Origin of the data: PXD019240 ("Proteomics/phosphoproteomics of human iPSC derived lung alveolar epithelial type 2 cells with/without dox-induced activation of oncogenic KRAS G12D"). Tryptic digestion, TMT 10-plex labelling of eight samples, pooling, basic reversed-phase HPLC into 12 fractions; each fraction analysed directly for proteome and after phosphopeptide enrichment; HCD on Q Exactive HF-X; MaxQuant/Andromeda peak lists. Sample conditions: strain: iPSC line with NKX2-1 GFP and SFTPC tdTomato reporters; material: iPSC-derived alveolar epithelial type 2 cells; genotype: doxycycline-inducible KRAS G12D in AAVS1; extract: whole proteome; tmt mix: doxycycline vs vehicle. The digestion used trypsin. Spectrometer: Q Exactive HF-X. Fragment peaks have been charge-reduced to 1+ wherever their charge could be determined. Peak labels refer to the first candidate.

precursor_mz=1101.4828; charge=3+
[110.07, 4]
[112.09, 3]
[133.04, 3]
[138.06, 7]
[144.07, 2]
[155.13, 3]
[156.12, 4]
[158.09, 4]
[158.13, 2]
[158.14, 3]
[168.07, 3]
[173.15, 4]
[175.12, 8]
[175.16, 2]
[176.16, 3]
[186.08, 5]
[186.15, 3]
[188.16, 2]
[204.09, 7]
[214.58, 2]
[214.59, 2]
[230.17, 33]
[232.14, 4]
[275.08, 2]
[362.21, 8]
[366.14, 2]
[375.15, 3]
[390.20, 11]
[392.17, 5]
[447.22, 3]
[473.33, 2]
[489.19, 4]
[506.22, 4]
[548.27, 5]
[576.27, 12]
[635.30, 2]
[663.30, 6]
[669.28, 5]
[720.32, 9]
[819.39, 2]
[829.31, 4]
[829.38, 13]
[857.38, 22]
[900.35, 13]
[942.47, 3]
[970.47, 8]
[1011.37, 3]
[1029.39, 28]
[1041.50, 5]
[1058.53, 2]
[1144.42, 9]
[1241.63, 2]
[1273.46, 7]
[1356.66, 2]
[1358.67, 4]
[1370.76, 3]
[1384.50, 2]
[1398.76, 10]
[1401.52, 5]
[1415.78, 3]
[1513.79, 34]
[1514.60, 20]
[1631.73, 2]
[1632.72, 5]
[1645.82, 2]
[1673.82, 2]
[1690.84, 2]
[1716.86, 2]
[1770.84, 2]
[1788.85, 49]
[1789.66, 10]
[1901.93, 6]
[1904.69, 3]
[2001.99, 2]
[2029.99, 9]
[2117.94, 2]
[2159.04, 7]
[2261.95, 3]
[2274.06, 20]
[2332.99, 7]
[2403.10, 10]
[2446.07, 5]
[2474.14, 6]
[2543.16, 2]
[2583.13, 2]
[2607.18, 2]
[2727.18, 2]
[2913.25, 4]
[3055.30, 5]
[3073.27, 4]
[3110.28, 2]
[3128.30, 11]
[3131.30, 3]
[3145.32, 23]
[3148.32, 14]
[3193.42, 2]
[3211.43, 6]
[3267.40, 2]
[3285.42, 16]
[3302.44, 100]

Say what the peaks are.
precursor at 3302.44; b12 at 1788.85; b10 at 1513.79; cleaved tag at 230.17; y8 at 1029.39; b6 at 857.38; b16 at 2274.06; y12 at 1514.60; y7 at 900.35; a6 at 829.38; b3 at 576.27; b1 at 390.20; y14 at 1789.66; b9 at 1398.76; b17 at 2403.10; y9 at 1144.42; b5 at 720.32; b14 at 2029.99; b7 at 970.47; y1 at 175.12; a1 at 362.21; y10 at 1273.46; y17 at 2332.99; b15 at 2159.04; b4 at 663.30; b13 at 1901.93; b18 at 2474.14; b8 at 1041.50; y11 at 1401.52; y18 at 2446.07; y5 at 669.28; a3 at 548.27; y3 at 392.17; y23 at 2913.25; y4 at 506.22; y6 at 829.31; imm(H) at 110.07; y2 at 232.14; y1-NH3 at 158.09; y4-NH3 at 489.19; y15 at 1904.69; y3-NH3 at 375.15; b2 at 447.22; b13-H2O^2+ at 942.47; y16 at 2261.95; a9 at 1370.76; y8-H2O at 1011.37; imm(R-NH3) at 112.09; imm(C(cam)) at 133.04; y21 at 2727.18; y19 at 2583.13; b11 at 1673.82; int(NC(cam)) at 275.08; y11-NH3 at 1384.50; a14 at 2001.99; b12-H2O at 1770.84; a11 at 1645.82; a4 at 635.30

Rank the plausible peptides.
(tmt)-C(cam)GESGHLAK(tmt)DC(cam)DLQEDEAC(cam)YNC(cam)GR
Confidence in the match: 99%

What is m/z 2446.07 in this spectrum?
That's y18 at m/z 2446.07, in other words the last 18 residues (LAKDCDLQEDEACYNCGR), charge 1+.

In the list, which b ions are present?
b1, b2, b3, b4, b5, b6, b7, b8, b9, b10, b11, b12, b13, b14, b15, b16, b17 and b18.

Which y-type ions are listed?
y1, y2, y3, y4, y5, y6, y7, y8, y9, y10, y11, y12, y14, y15, y16, y17, y18, y19, y21 and y23.